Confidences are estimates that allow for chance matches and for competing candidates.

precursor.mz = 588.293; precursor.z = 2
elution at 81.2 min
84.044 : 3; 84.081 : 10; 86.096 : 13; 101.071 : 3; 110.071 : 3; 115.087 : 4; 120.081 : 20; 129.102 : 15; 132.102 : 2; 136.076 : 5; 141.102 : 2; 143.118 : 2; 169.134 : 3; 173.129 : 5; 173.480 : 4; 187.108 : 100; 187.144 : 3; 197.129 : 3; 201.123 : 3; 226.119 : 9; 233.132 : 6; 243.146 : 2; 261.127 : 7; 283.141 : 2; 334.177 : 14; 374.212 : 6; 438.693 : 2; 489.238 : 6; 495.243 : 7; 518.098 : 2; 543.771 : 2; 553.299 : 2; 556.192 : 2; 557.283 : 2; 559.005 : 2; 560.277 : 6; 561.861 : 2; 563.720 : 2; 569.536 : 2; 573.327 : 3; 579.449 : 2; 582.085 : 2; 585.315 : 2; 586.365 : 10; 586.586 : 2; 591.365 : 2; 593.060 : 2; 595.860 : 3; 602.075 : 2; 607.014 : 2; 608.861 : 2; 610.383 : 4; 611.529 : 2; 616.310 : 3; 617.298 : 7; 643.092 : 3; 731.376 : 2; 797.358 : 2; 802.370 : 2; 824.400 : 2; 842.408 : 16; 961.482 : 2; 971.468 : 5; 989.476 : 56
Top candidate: M[Oxidation]LLDAGPQFPA 99%
Matched intensity: 68%
Species: Homo sapiens
Marked peaks:
84.044 : 3 [Q-NH3 immonium]; 84.081 : 10 [unknown]; 86.096 : 13 [L/I immonium]; 101.071 : 3 [Q immonium]; 110.071 : 3 [unknown]; 115.087 : 4 [unknown]; 120.081 : 20 [F immonium]; 129.102 : 15 [unknown]; 132.102 : 2 [unknown]; 136.076 : 5 [unknown]; 141.102 : 2 [unknown]; 143.118 : 2 [unknown]; 169.134 : 3 [unknown]; 173.129 : 5 [unknown]; 173.480 : 4 [unknown]; 187.108 : 100 [y(2)]; 187.144 : 3 [unknown]; 197.129 : 3 [b(2)-CH4SO]; 201.123 : 3 [unknown]; 226.119 : 9 [internal PQ]; 233.132 : 6 [a(2)]; 243.146 : 2 [unknown]; 261.127 : 7 [b(2)]; 283.141 : 2 [internal GPQ]; 334.177 : 14 [y(3)]; 374.212 : 6 [b(3)]; 438.693 : 2 [unknown]; 489.238 : 6 [b(4)]; 495.243 : 7 [unknown]; 518.098 : 2 [unknown]; 543.771 : 2 [unknown]; 553.299 : 2 [b(6)-CH4SO]; 556.192 : 2 [unknown]; 557.283 : 2 [unknown]; 559.005 : 2 [unknown]; 560.277 : 6 [b(5)]; 561.861 : 2 [unknown]; 563.720 : 2 [unknown]; 569.536 : 2 [unknown]; 573.327 : 3 [unknown]; 579.449 : 2 [unknown]; 582.085 : 2 [unknown]; 585.315 : 2 [unknown]; 586.365 : 10 [unknown]; 586.586 : 2 [unknown]; 591.365 : 2 [unknown]; 593.060 : 2 [unknown]; 595.860 : 3 [unknown]; 602.075 : 2 [unknown]; 607.014 : 2 [unknown]; 608.861 : 2 [unknown]; 610.383 : 4 [unknown]; 611.529 : 2 [unknown]; 616.310 : 3 [y(6)]; 617.298 : 7 [b(6)]; 643.092 : 3 [unknown]; 731.376 : 2 [unknown]; 797.358 : 2 [unknown]; 802.370 : 2 [y(8)]; 824.400 : 2 [b(8)-H2O]; 842.408 : 16 [b(8)]; 961.482 : 2 [a(9)]; 971.468 : 5 [b(9)-H2O]; 989.476 : 56 [b(9)]

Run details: Taxonomy: Homo sapiens. Sample conditions: run type: fraction series; strain: SK-N-MC expressing HLA-A*02:01; material: cells; health: Ewing sarcoma; treatment: interferon gamma; dose: 100 IU/mL; time: 24 h; extract: HLA class I peptides (bb7.2 immunoprecipitation); fraction: 4. No protease step here; the peptides were measured undigested. The mass spectrometer used was Orbitrap Fusion, with HCD as the fragmentation method.